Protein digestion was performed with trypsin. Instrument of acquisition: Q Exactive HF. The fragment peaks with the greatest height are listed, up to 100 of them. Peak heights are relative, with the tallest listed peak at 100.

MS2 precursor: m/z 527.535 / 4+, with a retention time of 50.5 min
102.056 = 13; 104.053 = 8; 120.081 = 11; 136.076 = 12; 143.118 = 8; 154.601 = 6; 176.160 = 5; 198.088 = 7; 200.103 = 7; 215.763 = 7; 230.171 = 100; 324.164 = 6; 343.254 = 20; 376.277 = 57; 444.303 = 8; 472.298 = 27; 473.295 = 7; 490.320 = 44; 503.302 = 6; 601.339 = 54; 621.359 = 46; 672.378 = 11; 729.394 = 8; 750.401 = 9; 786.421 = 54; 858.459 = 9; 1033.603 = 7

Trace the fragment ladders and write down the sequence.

The neutral mass is 2106.111 Da for the 4+ precursor at m/z 527.535.

y series from the C-terminal end, starting value H2O + H+ (19.018):
y1 376.277: +357.259 = K(+229.16)
y2 490.320: +114.043 = N
y3 621.359: +131.039 = M
y4 750.401: +129.042 = E
From: last y ion; to: whole peptide (MH+); difference: 1356.72 = an open gap

Start at 1.007 (a proton) and follow the b series from the N-terminus:
b1 343.254: +342.247 = L/I with the terminal +229.16
b2 472.298: +129.044 = E
b3 601.339: +129.041 = E
b4 672.378: +71.039 = A
b5 729.394: +57.016 = G
b6 786.421: +57.027 = G

The complement of y 750.401 lies 571.30 from b 786.421: an open gap

So far the sequence reads [TMT6plex]-LEEAGG<571.30>EMNK[TMT6plex], with masses in place of the unread parts. Each L may be isoleucine.

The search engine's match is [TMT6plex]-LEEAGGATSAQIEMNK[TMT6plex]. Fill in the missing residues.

ATSAQI accounts for the 571.30 gap (calc. 571.297).
Whole peptide: calculated 2106.103 Da, measured 2106.111.

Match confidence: 99%
Ion assignments: y1 at 376.28, y2 at 490.32, y3 at 621.36, y4 at 750.40, b1 at 343.25, b2 at 472.30, b3 at 601.34, b4 at 672.38, b5 at 729.39, b6 at 786.42, y2-NH3 at 473.30, a2 at 444.30, int. AQ at 200.10, imm E at 102.06, imm M at 104.05, tag ion at 230.17